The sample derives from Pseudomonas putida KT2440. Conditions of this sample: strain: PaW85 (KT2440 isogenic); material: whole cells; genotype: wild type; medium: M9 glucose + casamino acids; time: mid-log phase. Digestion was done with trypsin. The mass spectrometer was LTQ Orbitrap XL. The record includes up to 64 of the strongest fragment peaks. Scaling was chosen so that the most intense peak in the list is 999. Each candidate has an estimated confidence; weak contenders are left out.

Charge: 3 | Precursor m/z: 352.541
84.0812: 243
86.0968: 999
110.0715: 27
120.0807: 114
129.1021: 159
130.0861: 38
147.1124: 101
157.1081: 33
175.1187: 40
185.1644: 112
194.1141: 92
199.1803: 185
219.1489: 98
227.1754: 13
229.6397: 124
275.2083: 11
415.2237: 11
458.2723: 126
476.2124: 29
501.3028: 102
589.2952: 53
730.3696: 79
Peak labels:
- imm K-NH3, 84.0812
- imm L/I, 86.0968
- y1-H2O, 129.1021
- y1-NH3, 130.0861
- y1, 147.1124
- y3-NH3++, 194.1141
- a2, 199.1803
- b2, 227.1754
- y2, 275.2083
- y7++, 415.2237
- y4, 501.3028
- y6, 730.3696
Potential peptides: {"LLVNDPEKK": "firm"}
Share of listed intensity explained: 73% | Source protein: Magnesium transporter MgtE (mgtE, Q88EJ1) | Species: Pseudomonas putida | Precursor neutral mass: 1054.601 Da | Residues whose order the peaks leave open: N4-D5, P6-E7